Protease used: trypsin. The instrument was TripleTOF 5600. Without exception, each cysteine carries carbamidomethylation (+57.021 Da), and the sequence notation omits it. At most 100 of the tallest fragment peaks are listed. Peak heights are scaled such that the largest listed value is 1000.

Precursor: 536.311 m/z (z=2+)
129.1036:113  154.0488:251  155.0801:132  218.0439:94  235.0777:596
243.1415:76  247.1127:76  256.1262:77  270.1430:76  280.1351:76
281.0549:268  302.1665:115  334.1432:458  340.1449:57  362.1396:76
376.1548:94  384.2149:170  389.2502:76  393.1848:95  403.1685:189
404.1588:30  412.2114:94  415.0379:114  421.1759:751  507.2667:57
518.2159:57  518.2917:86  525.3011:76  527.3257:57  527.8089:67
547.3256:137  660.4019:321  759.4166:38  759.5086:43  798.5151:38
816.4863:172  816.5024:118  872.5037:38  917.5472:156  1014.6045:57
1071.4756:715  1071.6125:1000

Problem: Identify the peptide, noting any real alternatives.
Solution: GPTGVIGTNKK (0.99)

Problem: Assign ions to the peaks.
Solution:
1071.6125,prec
660.4019,y6
816.4863,y8
917.5472,y9
547.3256,y5
155.0801,b2
412.2114,b5
256.1262,b3
389.2502,y3
525.3011,b6
1014.6045,y10